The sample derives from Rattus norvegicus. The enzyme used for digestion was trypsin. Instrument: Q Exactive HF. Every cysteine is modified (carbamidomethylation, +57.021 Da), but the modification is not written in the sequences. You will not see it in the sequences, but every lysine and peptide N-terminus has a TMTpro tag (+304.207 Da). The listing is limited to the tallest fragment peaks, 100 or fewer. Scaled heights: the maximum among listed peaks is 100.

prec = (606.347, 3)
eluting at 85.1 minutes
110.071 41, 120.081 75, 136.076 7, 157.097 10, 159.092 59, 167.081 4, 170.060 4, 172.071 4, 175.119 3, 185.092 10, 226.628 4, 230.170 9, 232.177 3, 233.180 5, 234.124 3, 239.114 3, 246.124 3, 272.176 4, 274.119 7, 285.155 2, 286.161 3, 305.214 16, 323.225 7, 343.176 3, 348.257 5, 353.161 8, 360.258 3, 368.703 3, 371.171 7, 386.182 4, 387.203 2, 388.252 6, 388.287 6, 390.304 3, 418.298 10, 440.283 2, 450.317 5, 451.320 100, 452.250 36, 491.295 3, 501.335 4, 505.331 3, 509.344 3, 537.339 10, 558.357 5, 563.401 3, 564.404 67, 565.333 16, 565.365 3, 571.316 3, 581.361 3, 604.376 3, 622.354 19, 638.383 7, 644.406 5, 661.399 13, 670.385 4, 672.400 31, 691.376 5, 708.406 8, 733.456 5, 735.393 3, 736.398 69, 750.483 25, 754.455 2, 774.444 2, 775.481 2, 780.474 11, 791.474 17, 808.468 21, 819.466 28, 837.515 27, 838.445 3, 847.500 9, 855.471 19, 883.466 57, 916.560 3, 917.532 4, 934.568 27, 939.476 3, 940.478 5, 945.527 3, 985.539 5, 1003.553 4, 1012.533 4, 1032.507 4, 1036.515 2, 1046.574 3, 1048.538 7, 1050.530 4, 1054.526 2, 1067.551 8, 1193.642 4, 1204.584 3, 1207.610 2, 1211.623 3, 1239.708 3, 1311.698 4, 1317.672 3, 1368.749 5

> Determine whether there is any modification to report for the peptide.
Yes, the peptide is modified: oxidation on M1.

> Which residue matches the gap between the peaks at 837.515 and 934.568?
The separation is 97.053, consistent with proline (P) at residue mass 97.053.

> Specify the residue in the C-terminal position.
It is lysine (K).

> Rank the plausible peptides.
1. M[Oxidation]IGNFPSWLK (prob. 99%)

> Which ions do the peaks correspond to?
mz,ion
451.320,y1
120.081,immonium F
736.398,b4
564.404,y2
159.092,immonium W
883.466,b5
452.250,b1
672.400,b4-CH4SO
819.466,b5-CH4SO
934.568,y5
837.515,y4
750.483,y3
622.354,b3
855.471,a5
305.214,whole tag
565.333,b2
185.092,internal-PS
537.339,a2
157.097,internal-PS-CO
353.161,internal-PSW-H2O
1067.551,b7
708.406,a4
274.119,internal-SW
371.171,internal-PSW
733.456,y3-NH3
558.357,b3-CH4SO
167.081,internal-PS-H2O
501.335,b2-CH4SO
1003.553,b7-CH4SO
172.071,internal-GN
1050.530,b7-NH3
246.124,internal-SW-CO
916.560,y5-H2O
285.155,internal-IGN
387.203,internal-SWL

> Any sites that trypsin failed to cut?
The peptide contains none.

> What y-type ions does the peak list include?
y1, y2, y3, y4 and y5.

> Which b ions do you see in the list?
b1, b2, b3, b4, b5 and b7.

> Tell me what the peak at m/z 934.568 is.
Ion: y5. m/z: 934.568. Corresponds to the last 5 residues (PSWLK), charge 1+.